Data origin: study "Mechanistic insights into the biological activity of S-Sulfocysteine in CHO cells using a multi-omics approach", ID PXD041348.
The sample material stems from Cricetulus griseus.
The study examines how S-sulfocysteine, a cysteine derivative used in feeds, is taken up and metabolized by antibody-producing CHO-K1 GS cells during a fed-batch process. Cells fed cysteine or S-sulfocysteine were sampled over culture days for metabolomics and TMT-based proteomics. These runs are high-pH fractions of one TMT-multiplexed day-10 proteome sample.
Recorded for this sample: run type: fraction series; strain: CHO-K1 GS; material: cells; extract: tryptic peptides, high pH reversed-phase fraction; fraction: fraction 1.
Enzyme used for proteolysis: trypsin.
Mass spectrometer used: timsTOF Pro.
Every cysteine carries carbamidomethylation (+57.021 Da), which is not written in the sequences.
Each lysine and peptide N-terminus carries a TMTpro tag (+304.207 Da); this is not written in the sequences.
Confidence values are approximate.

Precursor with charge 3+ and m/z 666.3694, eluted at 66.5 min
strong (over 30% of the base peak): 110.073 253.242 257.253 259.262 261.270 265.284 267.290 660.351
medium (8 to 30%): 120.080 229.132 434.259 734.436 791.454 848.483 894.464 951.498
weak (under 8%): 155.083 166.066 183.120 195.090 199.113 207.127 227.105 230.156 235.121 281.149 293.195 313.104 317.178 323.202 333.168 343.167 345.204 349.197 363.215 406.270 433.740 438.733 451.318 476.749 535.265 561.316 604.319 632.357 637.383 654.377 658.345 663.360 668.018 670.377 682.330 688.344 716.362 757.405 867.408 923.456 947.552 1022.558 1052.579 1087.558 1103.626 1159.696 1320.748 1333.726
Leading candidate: EPEPHGVVGGPGEK
How sure: 99%
PTMs: only the fixed ones; Mass error: -0.6 ppm; Backbone bonds with an ion: 11 of 13; Neutral mass: 1996.086 Da
Labelled peaks: {"110.073": "immonium H", "406.270": "a1", "434.259": "b1", "438.733": "b5-H2O 2+", "451.318": "y1", "632.357": "a3", "637.383": "y3", "660.351": "b3", "734.436": "y4", "757.405": "b4", "791.454": "y5", "848.483": "y6", "894.464": "b5", "947.552": "y7", "951.498": "b6", "1103.626": "y9", "1320.748": "y11-NH3"}